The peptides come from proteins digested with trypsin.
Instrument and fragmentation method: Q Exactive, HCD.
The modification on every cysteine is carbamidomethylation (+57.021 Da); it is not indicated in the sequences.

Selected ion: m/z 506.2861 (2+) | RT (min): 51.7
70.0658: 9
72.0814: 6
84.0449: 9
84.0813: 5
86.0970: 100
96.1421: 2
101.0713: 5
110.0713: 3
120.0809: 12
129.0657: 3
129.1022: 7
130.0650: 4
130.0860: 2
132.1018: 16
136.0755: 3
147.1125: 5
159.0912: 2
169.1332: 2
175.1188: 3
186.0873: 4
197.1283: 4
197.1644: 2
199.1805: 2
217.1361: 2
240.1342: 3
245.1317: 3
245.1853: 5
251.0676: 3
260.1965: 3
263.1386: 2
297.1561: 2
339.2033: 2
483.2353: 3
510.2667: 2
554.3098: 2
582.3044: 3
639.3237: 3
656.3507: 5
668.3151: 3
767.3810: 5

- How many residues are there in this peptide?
  The peptide is 10 residues long.

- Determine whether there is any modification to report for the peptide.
  No modifications to list.

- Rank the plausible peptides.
  #1 VPAAGWGQIL | very strong, 99%

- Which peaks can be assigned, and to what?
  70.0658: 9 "imm. P"
72.0814: 6 "imm. V"
84.0449: 9 "imm. Q-NH3"
84.0813: 5 "?"
86.0970: 100 "imm. L/I"
96.1421: 2 "?"
101.0713: 5 "imm. Q"
110.0713: 3 "?"
120.0809: 12 "?"
129.0657: 3 "internal-AG"
129.1022: 7 "?"
130.0650: 4 "?"
130.0860: 2 "?"
132.1018: 16 "y1"
136.0755: 3 "?"
147.1125: 5 "?"
159.0912: 2 "imm. W"
169.1332: 2 "a2"
175.1188: 3 "?"
186.0873: 4 "internal-GQ"
197.1283: 4 "b2"
197.1644: 2 "?"
199.1805: 2 "?"
217.1361: 2 "?"
240.1342: 3 "internal-PAA"
245.1317: 3 "?"
245.1853: 5 "y2"
251.0676: 3 "?"
260.1965: 3 "?"
263.1386: 2 "?"
297.1561: 2 "internal-PAAG"
339.2033: 2 "b4"
483.2353: 3 "internal-PAAGW"
510.2667: 2 "?"
554.3098: 2 "a6"
582.3044: 3 "b6"
639.3237: 3 "b7"
656.3507: 5 "?"
668.3151: 3 "?"
767.3810: 5 "b8"

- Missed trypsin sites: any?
  No missed sites.

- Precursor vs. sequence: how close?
  The calculated m/z equals 506.2847; accordingly, the error equals +2.7 ppm.

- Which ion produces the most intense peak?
  m/z 86.0970 is imm. L/I: the immonium ion of leucine or isoleucine.